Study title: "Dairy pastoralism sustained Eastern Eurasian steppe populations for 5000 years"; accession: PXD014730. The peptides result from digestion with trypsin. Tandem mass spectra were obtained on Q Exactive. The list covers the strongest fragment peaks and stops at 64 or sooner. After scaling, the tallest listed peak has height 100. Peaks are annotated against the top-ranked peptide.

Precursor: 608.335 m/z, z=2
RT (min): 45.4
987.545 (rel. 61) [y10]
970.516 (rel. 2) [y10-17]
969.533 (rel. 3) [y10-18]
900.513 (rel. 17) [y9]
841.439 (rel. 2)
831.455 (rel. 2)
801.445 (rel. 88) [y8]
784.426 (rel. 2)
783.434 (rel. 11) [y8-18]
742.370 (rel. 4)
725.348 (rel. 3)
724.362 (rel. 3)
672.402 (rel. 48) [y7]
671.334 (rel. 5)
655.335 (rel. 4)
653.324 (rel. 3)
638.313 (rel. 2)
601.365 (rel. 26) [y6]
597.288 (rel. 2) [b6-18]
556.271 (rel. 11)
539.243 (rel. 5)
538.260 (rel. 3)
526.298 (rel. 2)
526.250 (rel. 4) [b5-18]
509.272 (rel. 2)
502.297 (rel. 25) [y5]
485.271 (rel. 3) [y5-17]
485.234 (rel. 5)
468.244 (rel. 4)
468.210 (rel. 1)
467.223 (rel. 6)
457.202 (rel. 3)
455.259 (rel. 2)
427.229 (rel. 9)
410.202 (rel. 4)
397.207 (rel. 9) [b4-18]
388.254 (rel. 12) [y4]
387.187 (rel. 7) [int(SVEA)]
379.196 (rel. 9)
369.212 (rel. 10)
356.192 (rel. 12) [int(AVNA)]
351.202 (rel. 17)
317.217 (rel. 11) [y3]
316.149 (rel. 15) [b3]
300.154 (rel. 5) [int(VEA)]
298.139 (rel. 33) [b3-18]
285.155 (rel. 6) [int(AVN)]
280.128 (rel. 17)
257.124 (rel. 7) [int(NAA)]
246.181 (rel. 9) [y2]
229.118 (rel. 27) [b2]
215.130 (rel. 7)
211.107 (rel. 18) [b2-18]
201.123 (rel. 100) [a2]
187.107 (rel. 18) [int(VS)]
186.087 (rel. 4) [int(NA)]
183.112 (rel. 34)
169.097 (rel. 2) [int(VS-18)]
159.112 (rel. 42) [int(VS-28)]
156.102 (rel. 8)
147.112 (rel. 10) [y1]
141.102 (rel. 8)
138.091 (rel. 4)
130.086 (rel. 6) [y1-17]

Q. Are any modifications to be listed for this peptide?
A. None to report.

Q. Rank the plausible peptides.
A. EVSVEAVNAAVK
How sure: 99%
Other possibilities: none found

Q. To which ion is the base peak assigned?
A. Peak m/z 201.123 -> a2: the first 2 residues (EV), charge 1+, minus CO.

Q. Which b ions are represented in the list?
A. b2 and b3.